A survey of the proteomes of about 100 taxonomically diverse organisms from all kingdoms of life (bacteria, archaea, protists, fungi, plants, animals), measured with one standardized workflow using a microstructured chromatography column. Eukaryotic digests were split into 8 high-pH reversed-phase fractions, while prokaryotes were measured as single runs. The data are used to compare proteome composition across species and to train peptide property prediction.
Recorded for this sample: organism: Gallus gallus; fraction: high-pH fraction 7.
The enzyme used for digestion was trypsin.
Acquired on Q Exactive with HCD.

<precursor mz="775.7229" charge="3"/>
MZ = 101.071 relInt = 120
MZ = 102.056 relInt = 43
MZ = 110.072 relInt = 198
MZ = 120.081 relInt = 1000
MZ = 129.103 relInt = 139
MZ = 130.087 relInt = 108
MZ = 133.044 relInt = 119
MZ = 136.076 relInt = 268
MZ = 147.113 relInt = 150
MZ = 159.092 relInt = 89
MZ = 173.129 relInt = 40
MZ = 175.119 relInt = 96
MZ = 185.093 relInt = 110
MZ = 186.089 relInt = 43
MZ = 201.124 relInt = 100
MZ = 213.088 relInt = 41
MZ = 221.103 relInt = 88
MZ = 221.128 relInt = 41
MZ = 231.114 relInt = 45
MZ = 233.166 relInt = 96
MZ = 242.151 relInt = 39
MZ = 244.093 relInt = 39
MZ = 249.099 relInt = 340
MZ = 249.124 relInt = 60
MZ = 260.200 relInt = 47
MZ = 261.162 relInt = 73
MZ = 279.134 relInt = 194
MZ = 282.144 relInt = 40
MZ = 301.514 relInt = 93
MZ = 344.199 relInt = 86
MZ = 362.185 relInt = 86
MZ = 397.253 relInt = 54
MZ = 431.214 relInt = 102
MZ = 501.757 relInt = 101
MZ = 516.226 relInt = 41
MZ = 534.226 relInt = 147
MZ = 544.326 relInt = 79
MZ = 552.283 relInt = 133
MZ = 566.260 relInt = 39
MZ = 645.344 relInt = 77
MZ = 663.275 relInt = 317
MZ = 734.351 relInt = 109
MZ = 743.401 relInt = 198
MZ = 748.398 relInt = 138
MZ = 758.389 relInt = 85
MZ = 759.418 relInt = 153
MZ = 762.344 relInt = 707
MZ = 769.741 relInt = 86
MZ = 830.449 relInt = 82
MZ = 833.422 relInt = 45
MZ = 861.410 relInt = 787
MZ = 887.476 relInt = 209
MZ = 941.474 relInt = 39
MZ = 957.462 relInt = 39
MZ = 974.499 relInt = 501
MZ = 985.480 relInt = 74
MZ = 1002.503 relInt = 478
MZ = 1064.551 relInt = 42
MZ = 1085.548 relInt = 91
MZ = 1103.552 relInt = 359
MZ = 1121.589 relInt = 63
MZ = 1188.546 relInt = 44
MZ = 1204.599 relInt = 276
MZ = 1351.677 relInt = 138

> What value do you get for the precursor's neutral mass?
It comes to 2324.147 Da, via (m/z − 1.00728) × 3.

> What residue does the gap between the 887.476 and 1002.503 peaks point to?
The gap comes to 115.027. The residue that fits is aspartate (D), residue mass 115.027.

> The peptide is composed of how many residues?
Number of residues: 21.

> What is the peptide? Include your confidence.
(-17.03)-QHLGDEVVLFTTDGASQFHLK
Probability correct: 0.99
Alternatives: none found

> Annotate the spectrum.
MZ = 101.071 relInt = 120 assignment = imm Q
MZ = 102.056 relInt = 43 assignment = imm E
MZ = 110.072 relInt = 198 assignment = imm H
MZ = 120.081 relInt = 1000 assignment = imm F
MZ = 129.103 relInt = 139 assignment = y1-H2O
MZ = 130.087 relInt = 108 assignment = y1-NH3
MZ = 133.044 relInt = 119 assignment = ?
MZ = 136.076 relInt = 268 assignment = ?
MZ = 147.113 relInt = 150 assignment = y1
MZ = 159.092 relInt = 89 assignment = ?
MZ = 173.129 relInt = 40 assignment = ?
MZ = 175.119 relInt = 96 assignment = ?
MZ = 185.093 relInt = 110 assignment = ?
MZ = 186.089 relInt = 43 assignment = ?
MZ = 201.124 relInt = 100 assignment = ?
MZ = 213.088 relInt = 41 assignment = ?
MZ = 221.103 relInt = 88 assignment = a2
MZ = 221.128 relInt = 41 assignment = internal FT-CO
MZ = 231.114 relInt = 45 assignment = internal FT-H2O
MZ = 233.166 relInt = 96 assignment = internal LF-CO
MZ = 242.151 relInt = 39 assignment = ?
MZ = 244.093 relInt = 39 assignment = internal DGA
MZ = 249.099 relInt = 340 assignment = b2
MZ = 249.124 relInt = 60 assignment = internal FT
MZ = 260.200 relInt = 47 assignment = y2
MZ = 261.162 relInt = 73 assignment = internal LF
MZ = 279.134 relInt = 194 assignment = ?
MZ = 282.144 relInt = 40 assignment = ?
MZ = 301.514 relInt = 93 assignment = ?
MZ = 344.199 relInt = 86 assignment = ?
MZ = 362.185 relInt = 86 assignment = b3
MZ = 397.253 relInt = 54 assignment = y3
MZ = 431.214 relInt = 102 assignment = b8++
MZ = 501.757 relInt = 101 assignment = y9++
MZ = 516.226 relInt = 41 assignment = b5-H2O
MZ = 534.226 relInt = 147 assignment = b5
MZ = 544.326 relInt = 79 assignment = y4
MZ = 552.283 relInt = 133 assignment = y10++
MZ = 566.260 relInt = 39 assignment = ?
MZ = 645.344 relInt = 77 assignment = ?
MZ = 663.275 relInt = 317 assignment = b6
MZ = 734.351 relInt = 109 assignment = a7
MZ = 743.401 relInt = 198 assignment = ?
MZ = 748.398 relInt = 138 assignment = ?
MZ = 758.389 relInt = 85 assignment = ?
MZ = 759.418 relInt = 153 assignment = y6
MZ = 762.344 relInt = 707 assignment = b7
MZ = 769.741 relInt = 86 assignment = ?
MZ = 830.449 relInt = 82 assignment = y7
MZ = 833.422 relInt = 45 assignment = a8
MZ = 861.410 relInt = 787 assignment = b8
MZ = 887.476 relInt = 209 assignment = y8
MZ = 941.474 relInt = 39 assignment = ?
MZ = 957.462 relInt = 39 assignment = b9-NH3
MZ = 974.499 relInt = 501 assignment = b9
MZ = 985.480 relInt = 74 assignment = y9-NH3
MZ = 1002.503 relInt = 478 assignment = y9
MZ = 1064.551 relInt = 42 assignment = ?
MZ = 1085.548 relInt = 91 assignment = y10-H2O
MZ = 1103.552 relInt = 359 assignment = y10
MZ = 1121.589 relInt = 63 assignment = ?
MZ = 1188.546 relInt = 44 assignment = ?
MZ = 1204.599 relInt = 276 assignment = y11
MZ = 1351.677 relInt = 138 assignment = y12

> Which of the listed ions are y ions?
y1, y2, y3, y4, y6, y7, y8, y9, y10, y11 and y12.

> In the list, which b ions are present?
b2, b3, b5, b6, b7, b8 and b9.